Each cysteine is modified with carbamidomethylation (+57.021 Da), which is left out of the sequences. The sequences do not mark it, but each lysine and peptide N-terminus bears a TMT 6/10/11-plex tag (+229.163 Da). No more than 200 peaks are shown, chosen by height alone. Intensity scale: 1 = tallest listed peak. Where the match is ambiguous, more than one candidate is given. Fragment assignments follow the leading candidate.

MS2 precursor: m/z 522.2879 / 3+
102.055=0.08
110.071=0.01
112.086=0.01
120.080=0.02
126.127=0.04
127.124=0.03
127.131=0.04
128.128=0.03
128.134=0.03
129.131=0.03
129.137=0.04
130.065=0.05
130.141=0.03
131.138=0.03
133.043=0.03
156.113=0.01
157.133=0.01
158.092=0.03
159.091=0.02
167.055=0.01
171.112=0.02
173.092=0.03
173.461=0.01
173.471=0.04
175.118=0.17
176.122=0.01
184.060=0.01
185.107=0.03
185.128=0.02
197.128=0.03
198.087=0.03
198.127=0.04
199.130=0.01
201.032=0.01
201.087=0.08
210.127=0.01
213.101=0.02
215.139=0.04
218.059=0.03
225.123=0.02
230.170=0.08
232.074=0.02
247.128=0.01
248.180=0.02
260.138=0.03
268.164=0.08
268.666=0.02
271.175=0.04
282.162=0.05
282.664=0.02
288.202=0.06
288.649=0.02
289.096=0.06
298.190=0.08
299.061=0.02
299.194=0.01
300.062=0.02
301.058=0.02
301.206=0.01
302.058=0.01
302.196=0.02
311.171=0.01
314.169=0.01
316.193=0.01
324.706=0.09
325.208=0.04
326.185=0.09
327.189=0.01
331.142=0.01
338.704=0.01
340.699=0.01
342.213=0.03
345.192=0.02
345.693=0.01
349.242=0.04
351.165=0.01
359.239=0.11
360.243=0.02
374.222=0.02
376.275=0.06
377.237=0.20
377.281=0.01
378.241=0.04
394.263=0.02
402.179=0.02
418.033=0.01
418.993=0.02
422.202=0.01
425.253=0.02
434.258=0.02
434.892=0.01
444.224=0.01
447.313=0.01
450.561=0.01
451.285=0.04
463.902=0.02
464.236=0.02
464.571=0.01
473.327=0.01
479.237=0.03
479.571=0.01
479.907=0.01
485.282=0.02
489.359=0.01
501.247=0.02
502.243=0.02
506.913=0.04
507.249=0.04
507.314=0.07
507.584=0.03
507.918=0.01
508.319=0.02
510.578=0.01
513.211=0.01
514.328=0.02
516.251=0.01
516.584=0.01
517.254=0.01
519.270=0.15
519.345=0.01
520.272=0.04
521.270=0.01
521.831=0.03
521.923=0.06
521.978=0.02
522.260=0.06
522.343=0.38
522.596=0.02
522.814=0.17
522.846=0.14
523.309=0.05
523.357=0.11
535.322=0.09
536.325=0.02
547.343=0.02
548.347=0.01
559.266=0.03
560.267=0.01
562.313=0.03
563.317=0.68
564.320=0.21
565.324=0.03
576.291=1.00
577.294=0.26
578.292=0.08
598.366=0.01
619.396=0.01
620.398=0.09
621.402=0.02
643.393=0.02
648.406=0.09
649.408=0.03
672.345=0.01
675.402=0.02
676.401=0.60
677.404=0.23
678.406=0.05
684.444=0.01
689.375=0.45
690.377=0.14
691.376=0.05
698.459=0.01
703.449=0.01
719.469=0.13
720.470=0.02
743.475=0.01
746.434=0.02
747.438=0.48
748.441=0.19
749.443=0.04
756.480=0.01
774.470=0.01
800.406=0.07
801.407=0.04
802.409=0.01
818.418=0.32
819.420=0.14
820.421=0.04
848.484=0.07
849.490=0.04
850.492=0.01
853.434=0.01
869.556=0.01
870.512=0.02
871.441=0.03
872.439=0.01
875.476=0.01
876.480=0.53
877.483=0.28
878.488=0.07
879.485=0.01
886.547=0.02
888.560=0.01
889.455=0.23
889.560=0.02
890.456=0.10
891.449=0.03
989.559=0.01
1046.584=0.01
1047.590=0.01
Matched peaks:
mz,ion
175.118,y1 +R
288.202,y2 +L
359.239,y3 +A
519.270,y4 +C
260.138,y4++
576.291,y5 +G
288.649,y5++
689.375,y6 +L
345.192,y6++
818.418,y7 +E
889.455,y8 +A
377.237,b1 +F
563.317,b2 +W
676.401,b3 +I
747.438,b4 +A
876.480,b5 +E
989.559,b6 +L
1046.584,b7 +G
158.092,y1-NH3
271.175,y2-NH3
342.213,y3-NH3
502.243,y4-NH3
559.266,y5-NH3
672.345,y6-NH3
800.406,y7-H2O
871.441,y8-H2O
349.242,a1
535.322,a2
648.406,a3
848.484,a5
157.133,int(IA-CO)
171.112,int(LG)
173.092,int(AE-CO)
185.128,int(IA)
201.087,int(AE)
218.059,int(GC)
232.074,int(CA)
289.096,int(GCA)
314.169,int(IAE)
331.142,int(LGC)
402.179,int(LGCA)
102.055,E immonium
112.086,R-NH3 immonium
120.080,F immonium
133.043,C(cam) immonium
159.091,W immonium
230.170,whole tag
126.127,reporter ion
127.124,reporter ion
127.131,reporter ion
128.128,reporter ion
128.134,reporter ion
129.131,reporter ion
129.137,reporter ion
130.141,reporter ion
131.138,reporter ion
176.122,y1 isotope
345.693,y6++ isotope
360.243,y3 isotope
378.241,b1 isotope
520.272,y4 isotope
536.325,a2 isotope
560.267,y5-NH3 isotope
564.320,b2 isotope
565.324,b2 2nd isotope
577.294,y5 isotope
578.292,y5 2nd isotope
649.408,a3 isotope
677.404,b3 isotope
678.406,b3 2nd isotope
690.377,y6 isotope
691.376,y6 2nd isotope
748.441,b4 isotope
749.443,b4 2nd isotope
801.407,y7-H2O isotope
802.409,y7-H2O 2nd isotope
819.420,y7 isotope
820.421,y7 2nd isotope
849.490,a5 isotope
850.492,a5 2nd isotope
872.439,y8-H2O isotope
877.483,b5 isotope
878.488,b5 2nd isotope
879.485,b5 3rd isotope
890.456,y8 isotope
1047.590,b7 isotope
Candidate: FWIAELGCALR
ID confidence: very strong, 99%
Close rivals: none close
Modifications: only the fixed ones; Formula: C70[13C]4H114N17[15N]O17S; Monoisotopic mass: 1563.8435 Da; Precursor mass error: -1.0 ppm; Bonds covered: 10 of 10; Species: Chaetomium thermophilum; Neutral mass: 1563.842 Da; Stretches of unproven order: none

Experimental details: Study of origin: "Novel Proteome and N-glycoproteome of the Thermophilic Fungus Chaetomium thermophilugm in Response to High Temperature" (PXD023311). Sample organism: Thermochaetoides thermophila. Digestion protease: trypsin. These are HCD spectra acquired on Q Exactive Plus.